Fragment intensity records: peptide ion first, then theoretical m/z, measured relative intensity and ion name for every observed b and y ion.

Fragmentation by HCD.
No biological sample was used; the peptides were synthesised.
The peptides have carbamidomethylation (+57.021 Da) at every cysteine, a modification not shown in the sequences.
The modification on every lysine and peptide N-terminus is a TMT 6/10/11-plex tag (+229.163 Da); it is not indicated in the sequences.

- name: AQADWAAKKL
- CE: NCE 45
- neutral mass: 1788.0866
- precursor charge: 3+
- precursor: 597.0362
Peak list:
301.21=500 b_1+
423.81=30 y_3++
429.27=410 b_2+
459.33=70 y_4++
489.36=280 y_2+
494.85=60 y_5++
500.30=160 b_3+
587.89=210 y_6++
615.33=1000 b_4+
645.40=30 y_7++
650.87=30 b_8++
680.92=40 y_8++
744.95=30 y_9++
801.41=180 b_5+
846.62=50 y_3+
872.45=230 b_6+
917.65=70 y_4+
943.48=110 b_7+
988.69=40 y_5+
1174.77=30 y_6+
1289.80=20 y_7+
$$$$

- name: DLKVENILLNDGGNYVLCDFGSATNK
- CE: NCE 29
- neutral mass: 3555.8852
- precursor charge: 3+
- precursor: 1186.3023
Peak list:
345.20=120 b_1+
376.28=160 y_1+
408.27=30 b_3++
457.81=50 b_4++
458.28=30 b_2+
490.32=160 y_2+
522.33=110 b_5++
579.35=240 b_6++
591.37=260 y_3+
614.80=20 y_9++
635.89=500 b_7++
662.40=230 y_4+
671.34=20 y_10++
692.43=700 b_8++
720.87=10 y_11++
748.98=530 b_9++
802.40=20 y_12++
806.00=280 b_10++
806.46=640 y_6+
815.54=90 b_3+
863.51=850 b_11++
892.02=130 b_12++
914.61=80 b_4+
920.53=190 b_13++
953.53=500 y_7+
973.96=10 y_16++
977.55=760 b_14++
1030.98=20 y_17++
1043.65=100 b_5+
1059.09=900 b_15++
1068.55=430 y_8+
1087.52=20 y_18++
1108.62=820 b_16++
1144.06=10 y_19++
1157.69=130 b_6+
1165.16=340 b_17++
1228.58=830 y_9+
1245.18=70 b_18++
1270.78=220 b_7+
1302.69=250 b_19++
1341.67=1000 y_10+
1376.22=80 b_20++
1383.86=290 b_8+
1404.74=60 b_21++
1440.74=380 y_11+
1448.25=30 b_22++
1483.77=30 b_23++
1496.95=210 b_9+
1603.80=110 y_12+
1610.99=70 b_10+
1717.84=30 y_13+
1726.02=100 b_11+
1774.86=30 y_14+
1783.04=20 b_12+
1831.88=140 y_15+
1840.06=40 b_13+
1946.91=30 y_16+
1954.10=20 b_14+
$$$$

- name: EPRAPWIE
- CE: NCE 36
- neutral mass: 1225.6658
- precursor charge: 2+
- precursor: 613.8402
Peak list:
148.06=130 y_1+
261.14=230 y_2+
342.21=110 b_4++
359.21=840 b_1+
390.73=100 b_5++
447.22=20 y_3+
456.27=40 b_2+
483.77=670 b_6++
540.31=520 b_7++
544.28=170 y_4+
612.37=100 b_3+
615.31=80 y_5+
683.40=60 b_4+
780.46=30 b_5+
868.47=1000 y_7+
966.54=150 b_6+
$$$$

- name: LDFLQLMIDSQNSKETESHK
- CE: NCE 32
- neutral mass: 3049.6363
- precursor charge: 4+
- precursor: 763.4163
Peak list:
257.17=70 y_2++
300.69=140 y_3++
343.25=100 b_1+
365.21=40 y_4++
376.28=360 y_1+
415.73=70 y_5++
458.28=90 b_2+
513.33=120 y_2+
578.31=140 y_11+++
600.37=130 y_3+
605.35=330 b_3+
616.65=130 y_12+++
654.35=160 y_13+++
698.03=210 y_14+++
702.40=120 y_8++
718.43=360 b_4+
735.72=110 y_15+++
759.42=660 y_9++
823.45=150 y_10++
830.46=60 y_5+
846.49=870 b_5+
866.97=500 y_11++
924.48=1000 y_12++
959.58=410 b_6+
981.02=600 y_13++
1046.54=290 y_14++
1090.62=220 b_7+
1103.08=150 y_15++
$$$$

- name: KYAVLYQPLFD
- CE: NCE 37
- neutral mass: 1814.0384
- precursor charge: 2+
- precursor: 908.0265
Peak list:
281.11=230 y_2+
394.20=30 y_3+
491.25=130 y_4+
517.34=1000 b_5++
587.43=180 b_1+
598.88=550 b_6++
662.91=710 b_7++
711.43=10 b_8++
750.49=110 b_2+
767.97=10 b_9++
821.53=270 b_3+
920.60=350 b_4+
1033.68=320 b_5+
1196.74=170 b_6+
1324.80=110 b_7+
$$$$

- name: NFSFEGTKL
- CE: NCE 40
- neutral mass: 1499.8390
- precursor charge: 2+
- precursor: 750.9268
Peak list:
132.10=40 y_1+
344.21=1000 b_1+
489.36=360 y_2+
491.28=470 b_2+
578.31=460 b_3+
579.32=90 y_8++
590.41=120 y_3+
647.43=590 y_4+
685.38=80 b_8++
725.38=240 b_4+
776.47=200 y_5+
854.42=360 b_5+
911.45=150 b_6+
923.54=140 y_6+
1010.57=140 y_7+
1012.49=120 b_7+
1157.64=140 y_8+
$$$$

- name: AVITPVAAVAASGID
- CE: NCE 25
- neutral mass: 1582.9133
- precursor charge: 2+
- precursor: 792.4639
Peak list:
247.13=83 y_2+
391.18=250 y_4+
462.22=250 y_5+
513.36=83 b_3+
533.26=250 y_6+
614.41=250 b_4+
810.53=333 b_6+
881.57=333 b_7+
952.60=1000 b_8+
1051.67=750 b_9+
1122.71=417 b_10+
1193.75=417 b_11+
$$$$

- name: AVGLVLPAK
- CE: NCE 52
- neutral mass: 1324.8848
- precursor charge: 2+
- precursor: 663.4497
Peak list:
301.21=730 b_1+
376.28=270 y_1+
400.28=330 b_2+
447.31=90 y_2+
457.30=1000 b_3+
544.37=250 y_3+
570.38=480 b_4+
657.45=40 y_4+
669.45=120 b_5+
$$$$

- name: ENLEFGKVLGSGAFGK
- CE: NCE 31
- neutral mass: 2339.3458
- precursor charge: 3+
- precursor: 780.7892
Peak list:
359.21=160 b_1+
376.28=130 y_1+
433.30=270 y_2+
473.26=110 b_2+
483.28=20 y_8++
580.37=220 y_3+
586.34=120 b_3+
638.87=420 b_7++
651.40=90 y_4+
688.40=810 b_8++
708.42=240 y_5+
711.45=60 y_10++
715.38=270 b_4+
739.96=200 y_11++
744.94=1000 b_9++
773.46=380 b_10++
795.46=190 y_6+
813.49=490 y_12++
816.97=330 b_11++
845.48=230 b_12++
852.48=680 y_7+
862.45=110 b_5+
878.01=260 y_13++
881.00=350 b_13++
919.47=40 b_6+
934.56=200 y_14++
954.54=280 b_14++
965.56=450 y_8+
983.05=140 b_15++
991.58=460 y_15++
1064.63=170 y_9+
1375.80=30 b_8+
$$$$

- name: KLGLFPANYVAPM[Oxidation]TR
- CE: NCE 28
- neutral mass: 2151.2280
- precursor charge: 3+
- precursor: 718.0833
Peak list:
175.12=30 y_1+
294.22=30 b_1++
350.76=50 b_2++
379.27=70 b_3++
435.81=320 b_4++
509.35=1000 b_5++
520.25=100 y_4+
557.87=50 b_6++
568.28=180 y_10++
591.29=150 y_5+
593.39=220 b_7++
641.82=50 y_11++
650.41=240 b_8++
690.36=140 y_6+
731.94=210 b_9++
781.48=90 b_10++
817.00=70 b_11++
853.42=40 y_7+
870.62=50 b_4+
967.47=40 y_8+
1017.69=110 b_5+
1038.50=20 y_9+
1135.56=110 y_10+
1282.62=10 y_11+
$$$$

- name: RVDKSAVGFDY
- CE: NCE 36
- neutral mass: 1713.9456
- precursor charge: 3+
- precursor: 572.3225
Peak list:
182.08=471 y_1+
193.64=59 b_1++
297.11=392 y_2+
300.69=275 b_3++
386.27=59 b_1+
522.83=98 b_5++
558.35=628 b_6++
600.37=294 b_3+
607.88=451 b_7++
636.40=1000 b_8++
709.93=216 b_9++
767.44=784 b_10++
1271.78=39 b_8+
$$$$

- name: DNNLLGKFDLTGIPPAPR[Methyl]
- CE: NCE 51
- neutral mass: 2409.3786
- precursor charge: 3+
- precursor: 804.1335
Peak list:
179.12=20 y_3++
189.13=380 y_1+
286.19=210 y_2+
345.20=690 b_1+
454.28=110 y_4+
459.24=400 b_2+
551.33=330 y_5+
573.28=1000 b_3+
607.37=60 b_7++
680.90=30 b_8++
686.37=390 b_4+
721.44=60 y_7+
738.42=260 b_9++
799.45=160 b_5+
822.48=30 y_8+
856.47=110 b_6+
935.57=50 y_9+
1033.60=30 y_17++
$$$$